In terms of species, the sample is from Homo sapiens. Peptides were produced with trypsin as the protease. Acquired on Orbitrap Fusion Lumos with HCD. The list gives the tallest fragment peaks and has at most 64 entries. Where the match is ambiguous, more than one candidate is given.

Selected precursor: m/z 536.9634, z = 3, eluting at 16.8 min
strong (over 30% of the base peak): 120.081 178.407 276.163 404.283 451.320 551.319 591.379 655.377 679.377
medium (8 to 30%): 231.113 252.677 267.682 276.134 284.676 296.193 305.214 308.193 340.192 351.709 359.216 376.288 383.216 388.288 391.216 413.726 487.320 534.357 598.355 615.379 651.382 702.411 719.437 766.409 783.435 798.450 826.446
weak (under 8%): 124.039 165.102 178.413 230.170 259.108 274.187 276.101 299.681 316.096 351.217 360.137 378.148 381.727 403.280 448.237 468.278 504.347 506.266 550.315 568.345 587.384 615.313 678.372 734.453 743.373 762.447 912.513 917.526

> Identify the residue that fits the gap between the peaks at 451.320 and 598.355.
With a residue mass of 147.035, methionine (M) with oxidation matches the gap of 147.035.

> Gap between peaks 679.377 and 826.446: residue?
The two peaks differ by 147.069; this matches phenylalanine (F), residue mass 147.068.

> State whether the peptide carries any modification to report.
Yes, a TMTpro tag on the N-terminus, oxidation on M2, oxidation on M7 and a TMTpro tag on K8.

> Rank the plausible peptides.
[+304.2071]-VM[+15.9949]QFQGM[+15.9949]K[+304.2071]
Probability correct: 0.99

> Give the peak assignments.
120.08 imm. F, 267.68 y2-CH4SO++, 276.10 internal-M[+15.9949]Q, 276.13 internal-QF, 299.68 y2++, 305.21 tag ion, 376.29 a1+, 404.28 b1+, 451.32 y1+, 487.32 b2-CH4SO+, 534.36 y2-CH4SO+, 551.32 b2+, 591.38 y3-CH4SO+, 598.36 y2+, 615.38 b3-CH4SO+, 651.38 a3+, 655.38 y3+, 679.38 b3+, 719.44 y4-CH4SO+, 762.45 b4-CH4SO+, 766.41 y4-NH3+, 783.44 y4+, 798.45 a4+, 826.45 b4+

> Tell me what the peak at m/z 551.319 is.
m/z 551.319 corresponds to b2+, i.e. the first 2 residues (VM), charge 1+.

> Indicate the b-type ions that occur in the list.
b1, b2, b3 and b4.